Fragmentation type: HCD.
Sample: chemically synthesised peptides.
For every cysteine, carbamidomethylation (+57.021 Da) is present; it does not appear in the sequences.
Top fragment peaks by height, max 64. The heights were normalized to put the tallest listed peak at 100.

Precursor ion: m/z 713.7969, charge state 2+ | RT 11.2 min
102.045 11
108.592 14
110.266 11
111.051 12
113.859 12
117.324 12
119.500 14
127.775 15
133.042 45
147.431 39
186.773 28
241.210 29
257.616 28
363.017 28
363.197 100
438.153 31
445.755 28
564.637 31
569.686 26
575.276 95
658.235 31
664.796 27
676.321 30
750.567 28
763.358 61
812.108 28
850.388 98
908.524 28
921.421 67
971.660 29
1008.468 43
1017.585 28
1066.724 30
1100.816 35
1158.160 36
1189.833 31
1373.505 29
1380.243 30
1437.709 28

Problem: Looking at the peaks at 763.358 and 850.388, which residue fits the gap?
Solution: Measured gap 87.030 versus residue mass 87.032: a match to serine (S).

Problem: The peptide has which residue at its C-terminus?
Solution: That is arginine (R).

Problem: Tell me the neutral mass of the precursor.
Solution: The neutral mass is 1425.579 Da, from (m/z − 1.00728) × 2.

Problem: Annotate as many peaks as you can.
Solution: 363.197 = y3 | 575.276 = y5 | 676.321 = y6 | 763.358 = y7 | 850.388 = y8 | 921.421 = y9 | 1008.468 = y10 | 133.042 = C(cam) immonium

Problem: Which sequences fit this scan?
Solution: SGCNSASSTPDSTR
Conf.: 99%

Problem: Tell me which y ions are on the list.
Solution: y3, y5, y6, y7, y8, y9 and y10.